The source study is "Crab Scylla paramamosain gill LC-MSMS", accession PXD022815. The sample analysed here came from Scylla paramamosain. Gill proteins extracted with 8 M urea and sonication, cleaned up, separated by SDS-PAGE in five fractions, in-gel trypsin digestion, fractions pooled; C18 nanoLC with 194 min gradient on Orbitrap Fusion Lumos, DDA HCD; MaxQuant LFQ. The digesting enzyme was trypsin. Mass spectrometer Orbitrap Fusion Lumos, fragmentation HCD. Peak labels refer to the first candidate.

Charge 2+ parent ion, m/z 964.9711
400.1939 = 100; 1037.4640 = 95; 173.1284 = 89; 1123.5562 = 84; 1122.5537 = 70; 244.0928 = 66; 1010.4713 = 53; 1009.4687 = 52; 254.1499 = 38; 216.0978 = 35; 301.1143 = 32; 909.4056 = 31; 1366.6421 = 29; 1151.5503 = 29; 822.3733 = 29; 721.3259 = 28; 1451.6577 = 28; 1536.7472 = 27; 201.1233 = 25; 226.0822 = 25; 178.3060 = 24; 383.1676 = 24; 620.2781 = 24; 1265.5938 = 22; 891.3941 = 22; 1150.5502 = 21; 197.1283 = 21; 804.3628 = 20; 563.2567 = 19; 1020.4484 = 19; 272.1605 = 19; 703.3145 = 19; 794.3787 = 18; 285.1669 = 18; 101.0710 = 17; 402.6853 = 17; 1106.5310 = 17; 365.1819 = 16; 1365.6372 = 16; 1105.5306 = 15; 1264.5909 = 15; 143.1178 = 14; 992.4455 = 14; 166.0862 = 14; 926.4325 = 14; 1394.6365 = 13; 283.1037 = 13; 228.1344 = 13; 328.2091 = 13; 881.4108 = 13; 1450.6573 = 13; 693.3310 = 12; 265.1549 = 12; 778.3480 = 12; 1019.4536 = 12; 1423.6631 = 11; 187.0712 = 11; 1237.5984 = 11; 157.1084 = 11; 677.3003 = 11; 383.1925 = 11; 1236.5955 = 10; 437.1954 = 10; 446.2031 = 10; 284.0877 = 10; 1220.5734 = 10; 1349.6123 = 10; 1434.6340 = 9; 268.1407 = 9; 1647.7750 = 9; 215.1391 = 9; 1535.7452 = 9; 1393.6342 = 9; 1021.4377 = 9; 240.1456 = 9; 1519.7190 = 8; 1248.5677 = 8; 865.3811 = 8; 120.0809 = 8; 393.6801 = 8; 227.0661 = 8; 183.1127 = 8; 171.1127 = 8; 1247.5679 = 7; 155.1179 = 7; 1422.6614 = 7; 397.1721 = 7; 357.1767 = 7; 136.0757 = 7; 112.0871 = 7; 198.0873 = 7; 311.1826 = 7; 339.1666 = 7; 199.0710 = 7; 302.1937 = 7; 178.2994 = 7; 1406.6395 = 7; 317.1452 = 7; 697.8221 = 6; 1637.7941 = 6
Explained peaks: {"166.0862": "y1 +F", "265.1549": "y2 +V", "285.1669": "b2 +RQ", "400.1939": "b3 +D", "563.2567": "b4 +Y", "620.2781": "b5 +G", "721.3259": "b6 +T", "822.3733": "b7 +T", "909.4056": "b8 +S", "1037.4640": "b9 +Q", "1150.5502": "b10 +I", "1264.5909": "b11 +N", "1393.6342": "b12 +E", "1450.6573": "b13 +G", "268.1407": "b2-17", "383.1676": "b3-17", "703.3145": "b6-18", "804.3628": "b7-18", "891.3941": "b8-18", "446.2031": "b8-18^2", "1019.4536": "b9-18", "1247.5679": "b11-17", "1647.7750": "b15-17", "693.3310": "a6", "794.3787": "a7", "881.4108": "a8", "1009.4687": "a9", "1122.5537": "a10", "1236.5955": "a11", "1365.6372": "a12", "1422.6614": "a13", "254.1499": "internal GLT-18", "272.1605": "internal GLT", "283.1037": "internal NEG-18", "301.1143": "internal NEG", "317.1452": "internal TSQ", "339.1666": "internal INE-18", "357.1767": "internal INE", "101.0710": "immonium Q", "112.0871": "immonium R-17", "120.0809": "immonium F", "136.0757": "immonium Y", "1010.4713": "a9 isotope", "1123.5562": "a10 isotope", "1151.5503": "b10 isotope", "1237.5984": "a11 isotope", "1248.5677": "b11-17 isotope", "1265.5938": "b11 isotope", "1394.6365": "b12 isotope", "1423.6631": "a13 isotope"}
Best hit: RQDYGTTSQINEGLTVF (99%)
Molecular formula: C83H129N23O30 | Precursor mass error: +0.0 ppm | Cleavages seen: 14 of 16 | Source protein: Uncharacterized protein (D2DT20) | Location: 23-39 | Protein's organism: Scylla paramamosain | Peptide ends: one end was not made by the enzyme | Order not shown by the fragments: R1-Q2, L14-T15